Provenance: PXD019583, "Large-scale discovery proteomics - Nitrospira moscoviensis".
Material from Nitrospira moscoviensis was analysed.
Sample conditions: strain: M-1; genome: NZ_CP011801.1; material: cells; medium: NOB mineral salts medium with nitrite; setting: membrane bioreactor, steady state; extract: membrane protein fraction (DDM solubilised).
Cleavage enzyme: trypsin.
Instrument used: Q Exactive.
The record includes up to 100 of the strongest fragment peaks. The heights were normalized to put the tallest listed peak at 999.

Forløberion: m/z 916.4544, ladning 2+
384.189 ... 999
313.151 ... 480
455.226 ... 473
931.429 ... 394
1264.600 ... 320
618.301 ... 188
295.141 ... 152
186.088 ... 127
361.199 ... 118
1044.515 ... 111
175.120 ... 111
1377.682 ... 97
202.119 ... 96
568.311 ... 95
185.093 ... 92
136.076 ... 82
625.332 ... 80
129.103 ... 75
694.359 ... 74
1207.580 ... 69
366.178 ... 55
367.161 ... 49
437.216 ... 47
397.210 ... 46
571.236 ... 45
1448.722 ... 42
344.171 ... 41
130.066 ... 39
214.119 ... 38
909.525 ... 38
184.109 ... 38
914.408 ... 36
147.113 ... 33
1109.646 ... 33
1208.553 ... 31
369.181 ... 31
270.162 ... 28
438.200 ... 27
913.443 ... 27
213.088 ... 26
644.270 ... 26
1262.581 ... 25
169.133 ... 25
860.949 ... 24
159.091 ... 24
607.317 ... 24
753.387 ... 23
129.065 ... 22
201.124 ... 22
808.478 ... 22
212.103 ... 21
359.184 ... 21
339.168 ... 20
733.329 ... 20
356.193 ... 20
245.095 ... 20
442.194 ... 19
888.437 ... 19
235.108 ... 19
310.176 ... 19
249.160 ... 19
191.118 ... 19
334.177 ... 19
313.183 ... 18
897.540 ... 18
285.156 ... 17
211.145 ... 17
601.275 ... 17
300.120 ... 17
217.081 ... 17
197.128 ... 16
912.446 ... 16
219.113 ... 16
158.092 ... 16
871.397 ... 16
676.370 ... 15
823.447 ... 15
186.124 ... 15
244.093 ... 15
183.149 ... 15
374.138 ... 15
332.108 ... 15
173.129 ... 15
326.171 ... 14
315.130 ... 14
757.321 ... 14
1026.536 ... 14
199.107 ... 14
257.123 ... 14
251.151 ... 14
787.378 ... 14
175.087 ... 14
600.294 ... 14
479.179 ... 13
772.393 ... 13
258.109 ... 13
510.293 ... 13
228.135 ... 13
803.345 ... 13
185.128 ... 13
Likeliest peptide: [Formyl]-VGQAAIGYIPTDQEWR - probable
Modified residues: formylation on the N-terminus
Calculated mass: 1830.8901 Da
Precursor mass error: +2.3 ppm
Explained intensity: 77%
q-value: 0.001
Residues whose order the peaks leave open: V1-G2, P10-T11, Q13-E14
What each peak is: imm Y 136.076, y1-17 158.092, imm W 159.091, y1 175.120, int(IP-28) 183.149, b2 185.093, int(AI) 185.128, int(GQ) 186.088, int(PT) 199.107, int(IP) 211.145, int(TD) 217.081, int(DQ) 244.093, int(GQA) 257.123, int(QE) 258.109, a3 285.156, b3-18 295.141, b3 313.151, int(IGY) 334.177, y2-17 344.171, a4 356.193, y2 361.199, b4-18 366.178, b4-17 367.161, b4 384.189, b5-18 437.216, b5-17 438.200, int(PTDQ) 442.194, b5 455.226, b6 568.311, int(PTDQE) 571.236, y4-18 600.294, y4-17 601.275, b7-18 607.317, y4 618.301, b7 625.332, y5 733.329, int(PTDQEW) 757.321, y7-17 914.408, y7 931.429, y8 1044.515, y9 1207.580, y10 1264.600, y11 1377.682, y12 1448.722